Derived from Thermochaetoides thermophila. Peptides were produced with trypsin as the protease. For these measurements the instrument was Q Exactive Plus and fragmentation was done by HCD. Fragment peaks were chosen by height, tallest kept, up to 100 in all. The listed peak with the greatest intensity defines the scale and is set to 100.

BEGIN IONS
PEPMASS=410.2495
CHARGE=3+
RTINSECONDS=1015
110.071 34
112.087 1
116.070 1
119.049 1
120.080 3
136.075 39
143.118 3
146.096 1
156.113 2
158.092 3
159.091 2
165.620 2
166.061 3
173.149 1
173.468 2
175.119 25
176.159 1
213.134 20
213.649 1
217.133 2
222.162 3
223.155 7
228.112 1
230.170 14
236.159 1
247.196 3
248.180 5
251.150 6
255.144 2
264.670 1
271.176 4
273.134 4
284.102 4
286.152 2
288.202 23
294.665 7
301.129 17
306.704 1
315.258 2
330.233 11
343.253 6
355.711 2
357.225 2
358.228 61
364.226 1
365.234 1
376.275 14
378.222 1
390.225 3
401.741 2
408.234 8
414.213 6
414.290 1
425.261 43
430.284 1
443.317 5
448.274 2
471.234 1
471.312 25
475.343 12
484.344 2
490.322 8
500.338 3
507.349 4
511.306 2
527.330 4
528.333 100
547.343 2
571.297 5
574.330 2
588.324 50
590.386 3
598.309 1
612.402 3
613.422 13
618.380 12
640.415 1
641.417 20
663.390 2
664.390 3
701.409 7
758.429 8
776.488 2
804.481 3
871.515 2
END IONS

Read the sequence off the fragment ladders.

The 3+ precursor ion, m/z 410.2495, has neutral mass 1227.727 Da.

From the C-terminus, the y series, with water plus one proton (19.018) as its origin:
y1 175.119: +156.101 = R
y2 288.202: +113.083 = L/I
y3 425.261: +137.059 = H
y4 588.324: +163.063 = Y
y5 701.409: +113.085 = L/I
y6 758.429: +57.020 = G
y7 871.515: +113.086 = L/I
Subtract the last y ion from the whole peptide (MH+): 357.22 = Q with the terminal +229.16

The b ladder begins at 1.007 (a proton) and is read from the N-terminus:
b1 358.228: +357.221 = Q with the terminal +229.16
b2 471.312: +113.084 = L/I
b3 528.333: +57.021 = G
b4 641.417: +113.084 = L/I
b5 804.481: +163.064 = Y
What is left from the last b ion to MH+ less water: 406.24 = an unread stretch

Peptide: [TMT6plex]-QLGIYHIR | calculated mass: 1227.729 Da. Caveat: nothing in these steps tells L from I.

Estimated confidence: 99%
Fragment annotation: 110.071 Imm-H | 112.087 Imm-R-NH3 | 136.075 Imm-Y | 158.092 y1-NH3 | 175.119 y1 | 213.134 y3^2+ | 223.155 internal HI-CO | 230.170 cleaved tag | 251.150 internal HI | 271.176 y2-NH3 | 273.134 internal YH-CO | 286.152 y4-NH3^2+ | 288.202 y2 | 294.665 y4^2+ | 301.129 internal YH | 330.233 a1 | 358.228 b1 | 408.234 y3-NH3 | 414.213 internal IYH | 425.261 y3 | 443.317 a2 | 471.234 internal GIYH | 471.312 b2 | 500.338 a3 | 511.306 b3-NH3 | 528.333 b3 | 571.297 y4-NH3 | 588.324 y4 | 613.422 a4 | 641.417 b4 | 701.409 y5 | 758.429 y6 | 776.488 a5 | 804.481 b5 | 871.515 y7